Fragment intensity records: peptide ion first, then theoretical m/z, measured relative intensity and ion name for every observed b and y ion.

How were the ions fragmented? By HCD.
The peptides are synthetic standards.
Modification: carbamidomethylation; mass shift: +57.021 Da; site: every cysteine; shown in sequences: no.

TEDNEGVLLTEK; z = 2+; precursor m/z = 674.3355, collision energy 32
147.1128 19 y1+
231.0975 98 b2+
276.1554 19 y2+
346.1245 30 b3+
377.2031 78 y3+
460.1674 11 b4+
490.2871 53 y4+
589.2100 14 b5+
603.3712 77 y5+
646.2314 2 b6+
702.4396 16 y6+
745.2999 3 b7+
759.4611 100 y7+
888.5037 28 y8+
1002.5466 30 y9+
1117.5735 89 y10+
1246.6161 5 y11+

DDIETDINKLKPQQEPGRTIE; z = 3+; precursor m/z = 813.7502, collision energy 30
148.0604 23 y1+
231.0612 53 b2+
261.1445 10 y2+
344.1452 57 b3+
473.1878 23 b4+
574.2355 7 b5+
577.7936 80 y10++
641.8411 27 y11++
672.3675 90 y6+
689.2625 13 b6+
698.3832 20 y12++
762.4307 20 y13++
801.4101 23 y7+
819.4521 57 y14++
875.9941 43 y15++
929.4687 27 y8+
933.5076 57 y16++
984.0314 97 y17++
1039.5293 27 b18++
1048.5527 93 y18++
1057.5272 10 y9+
1154.5801 100 y10+
1157.5685 23 b10+
1282.6750 10 y11+
1395.7590 7 y12+

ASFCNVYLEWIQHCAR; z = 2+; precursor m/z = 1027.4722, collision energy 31
175.1190 10 y1+
246.1561 9 y2+
306.1448 2 b3+
406.1867 27 y3+
466.1755 5 b4+
543.2456 41 y4+
580.2184 12 b5+
671.3042 51 y5+
679.2868 25 b6+
688.3324 6 y10++
737.8666 4 y11++
784.3882 43 y6+
794.8881 3 y12++
842.3502 7 b7+
874.9034 6 y13++
948.4376 3 y14++
955.4342 5 b8+
970.4676 66 y7+
1084.4768 2 b9+
1099.5101 69 y8+
1212.5942 63 y9+
1375.6576 100 y10+
1474.7260 16 y11+
1588.7689 10 y12+
1748.7996 2 y13+